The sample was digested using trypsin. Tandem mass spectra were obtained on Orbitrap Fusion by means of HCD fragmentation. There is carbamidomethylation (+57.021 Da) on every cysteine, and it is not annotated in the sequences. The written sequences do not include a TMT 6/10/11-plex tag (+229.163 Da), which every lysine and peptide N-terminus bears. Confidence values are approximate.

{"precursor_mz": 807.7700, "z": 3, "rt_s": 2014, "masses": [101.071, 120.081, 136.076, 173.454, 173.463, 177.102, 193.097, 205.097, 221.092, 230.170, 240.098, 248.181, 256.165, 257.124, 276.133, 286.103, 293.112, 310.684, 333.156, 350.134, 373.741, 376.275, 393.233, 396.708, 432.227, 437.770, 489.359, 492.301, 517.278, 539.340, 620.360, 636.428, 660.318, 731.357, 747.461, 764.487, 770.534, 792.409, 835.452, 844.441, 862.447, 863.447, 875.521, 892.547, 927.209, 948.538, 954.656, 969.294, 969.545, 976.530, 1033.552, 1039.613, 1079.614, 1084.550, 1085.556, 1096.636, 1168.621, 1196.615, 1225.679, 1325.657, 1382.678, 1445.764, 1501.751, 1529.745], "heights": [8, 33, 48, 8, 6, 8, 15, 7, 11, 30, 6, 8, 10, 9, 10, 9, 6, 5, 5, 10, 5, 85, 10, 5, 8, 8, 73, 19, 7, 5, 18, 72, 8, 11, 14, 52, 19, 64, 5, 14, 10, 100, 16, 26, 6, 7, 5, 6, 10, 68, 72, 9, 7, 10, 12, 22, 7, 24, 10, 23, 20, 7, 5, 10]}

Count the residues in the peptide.
Peptide length = 17 residues.

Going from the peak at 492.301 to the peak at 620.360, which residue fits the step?
Spacing 128.059 -> glutamine (Q), residue mass 128.059.

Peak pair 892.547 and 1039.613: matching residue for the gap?
The step is 147.066; phenylalanine (F) has residue mass 147.068 and matches it.

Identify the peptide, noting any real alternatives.
YVQGDAIGYEGFQQFLK - confident

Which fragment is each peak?
101.07 imm Q; 120.08 imm F; 136.08 imm Y; 177.10 int GF-CO; 193.10 int GY-CO; 205.10 int GF; 221.09 int GY; 230.17 intact tag; 257.12 int QQ; 276.13 int FQ; 293.11 int YE; 333.16 int GFQ; 350.13 int GYE; 376.28 y1; 393.23 b1; 489.36 y2; 492.30 b2; 517.28 int QQFL; 620.36 b3; 636.43 y3; 747.46 y4-NH3; 764.49 y4; 792.41 b5; 835.45 a6; 863.45 b6; 875.52 y5-NH3; 892.55 y5; 948.54 a7; 976.53 b7; 1033.55 b8; 1039.61 y6; 1079.61 y7-NH3; 1096.64 y7; 1168.62 a9; 1196.62 b9; 1225.68 y8; 1325.66 b10; 1382.68 b11; 1445.76 y10; 1501.75 a12; 1529.75 b12
Apparently also in the isolation window: WEDAIPLALK (2+, m/z 807.49): 660.32 b3; 731.36 b4; 770.53 y5; 844.44 b5; 954.66 y7